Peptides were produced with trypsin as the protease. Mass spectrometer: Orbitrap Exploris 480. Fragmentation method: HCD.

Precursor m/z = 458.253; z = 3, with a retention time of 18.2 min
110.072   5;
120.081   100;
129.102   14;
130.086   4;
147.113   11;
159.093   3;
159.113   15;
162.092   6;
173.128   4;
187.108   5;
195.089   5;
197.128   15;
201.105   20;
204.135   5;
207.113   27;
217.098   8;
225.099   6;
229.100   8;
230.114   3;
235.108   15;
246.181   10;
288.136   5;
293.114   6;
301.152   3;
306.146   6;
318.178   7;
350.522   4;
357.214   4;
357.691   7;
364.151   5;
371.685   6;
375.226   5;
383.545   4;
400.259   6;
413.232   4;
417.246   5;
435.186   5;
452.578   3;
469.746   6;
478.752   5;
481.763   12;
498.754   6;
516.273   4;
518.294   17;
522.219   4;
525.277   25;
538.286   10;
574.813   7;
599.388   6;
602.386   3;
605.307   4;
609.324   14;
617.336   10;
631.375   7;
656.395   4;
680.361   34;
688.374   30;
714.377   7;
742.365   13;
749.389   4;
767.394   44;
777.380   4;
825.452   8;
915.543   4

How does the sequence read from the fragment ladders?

The precursor sits at m/z 458.253 with charge 3+, so the neutral mass is 1371.737 Da.

Stepping through the y ions from the C-terminus, beginning from water plus a proton (19.018):
y1 147.113: +128.095 = K
y2 204.135: +57.022 = G
y3 318.178: +114.043 = N
y4 417.246: +99.068 = V
y5 518.294: +101.048 = T
y6 631.375: +113.081 = L/I
y8 825.452: +194.077 = maybe G + H; order not shown
End of the y ladder to MH+: 547.29 = residues not identified by this step

b ions: N-terminus first, starting mass one proton (1.007):
b? 605.307: +604.300 = residues not identified by this step
b? 742.365: +137.058 = H

From b 605.307, y 825.452 and the neutral mass: 57.01 = G

Reading, N- to C-terminus: {547.29}GHLTVNGK (unresolved stretches are given as masses). Mass does not tell L from I, so L stands for either.

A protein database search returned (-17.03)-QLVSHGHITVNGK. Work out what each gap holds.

(-17.03)-QLVSH accounts for the 547.29 gap (calc. 547.275).
Calculated mass 1371.726 Da; observed 1371.737 Da.

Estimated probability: 0.90
Annotation:
- 110.072: imm(H)
- 129.102: y1-H2O+
- 130.086: y1-NH3+
- 147.113: y1+
- 187.108: y2-NH3+
- 197.128: a2+
- 204.135: y2+
- 207.113: b2-H2O+
- 301.152: y3-NH3+
- 318.178: y3+
- 350.522: y10+++
- 371.685: b7++
- 383.545: y11+++
- 413.232: y8++
- 417.246: y4+
- 452.578: precursor-NH3+++
- 469.746: b9-H2O++
- 478.752: b9++
- 481.763: y9++
- 516.273: y10-H2O++
- 518.294: y5+
- 525.277: y10++
- 574.813: y11++
- 605.307: b6+
- 631.375: y6+
- 742.365: b7+
- 825.452: y8+
Looks chimeric with: FSAAYEVK (2+), giving b2+ 235.108, y2+ 246.181, b3+ 306.146, y3+ 375.226, y4+ 538.286, y5+ 609.324, y6+ 680.361, y7+ 767.394